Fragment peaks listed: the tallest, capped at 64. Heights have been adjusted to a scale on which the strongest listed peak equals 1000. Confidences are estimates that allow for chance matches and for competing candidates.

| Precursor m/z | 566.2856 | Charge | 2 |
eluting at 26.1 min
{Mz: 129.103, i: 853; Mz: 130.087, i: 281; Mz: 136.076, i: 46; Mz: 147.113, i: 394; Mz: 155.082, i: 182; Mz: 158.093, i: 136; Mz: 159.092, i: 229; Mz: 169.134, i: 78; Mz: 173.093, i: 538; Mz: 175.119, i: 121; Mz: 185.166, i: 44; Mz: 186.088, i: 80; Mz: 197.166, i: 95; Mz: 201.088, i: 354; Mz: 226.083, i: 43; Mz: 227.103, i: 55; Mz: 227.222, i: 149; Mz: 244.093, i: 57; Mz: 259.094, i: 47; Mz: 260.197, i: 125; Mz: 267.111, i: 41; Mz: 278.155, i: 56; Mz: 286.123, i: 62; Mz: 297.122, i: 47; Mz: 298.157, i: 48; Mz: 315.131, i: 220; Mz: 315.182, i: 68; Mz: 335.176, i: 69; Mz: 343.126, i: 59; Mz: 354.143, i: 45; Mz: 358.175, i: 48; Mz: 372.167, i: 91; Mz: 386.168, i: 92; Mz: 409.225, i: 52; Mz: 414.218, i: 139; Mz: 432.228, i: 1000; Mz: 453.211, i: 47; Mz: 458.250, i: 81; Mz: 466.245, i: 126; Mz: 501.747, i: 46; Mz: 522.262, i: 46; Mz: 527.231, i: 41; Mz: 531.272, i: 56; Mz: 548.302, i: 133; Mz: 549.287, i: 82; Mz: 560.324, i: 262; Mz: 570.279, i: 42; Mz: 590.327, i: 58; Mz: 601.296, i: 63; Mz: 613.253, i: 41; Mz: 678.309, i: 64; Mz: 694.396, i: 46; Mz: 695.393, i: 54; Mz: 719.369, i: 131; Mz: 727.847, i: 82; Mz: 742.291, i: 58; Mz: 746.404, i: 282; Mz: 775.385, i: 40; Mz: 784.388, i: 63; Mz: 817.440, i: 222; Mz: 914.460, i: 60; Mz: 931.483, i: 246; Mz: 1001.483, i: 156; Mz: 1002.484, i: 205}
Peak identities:
432.228 → y4
129.103 → y1-H2O
173.093 → a2
147.113 → y1
201.088 → b2
746.404 → y6
130.087 → y1-NH3
560.324 → y5
931.483 → y8
159.092 → W immonium
817.440 → y7
315.131 → b3
155.082 → int(PG)
414.218 → y4-H2O
158.093 → int(NA-CO)
466.245 → y8 2+
386.168 → b4
372.167 → int(NAW)
186.088 → int(NA)
335.176 → y3
315.182 → int(WK)
286.123 → int(PGM)
914.460 → y8-NH3
244.093 → int(EN)
278.155 → y2
409.225 → y7 2+
358.175 → a4
297.122 → b3-H2O
226.083 → int(EN-H2O)
Candidates:
1. AENAWKPGMK | 99%
Molecular formula: C50H78N14O14S
Theoretical neutral mass: 1130.5543 Da
Mass error: +2.1 ppm
Share of listed intensity explained: 71%
Cleavages seen: 8 of 9
Source protein: Eukaryotic translation initiation factor 4 gamma 3 isoform X1 (eif4g3a, A0A8M3BDQ6)
Residues: 853-862
Taxon: Danio rerio
Precursor neutral mass: 1130.557 Da

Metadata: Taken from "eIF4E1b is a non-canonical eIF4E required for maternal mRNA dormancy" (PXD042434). The analysed material came from Danio rerio. Digestion enzyme: trypsin. Fragmentation method: HCD.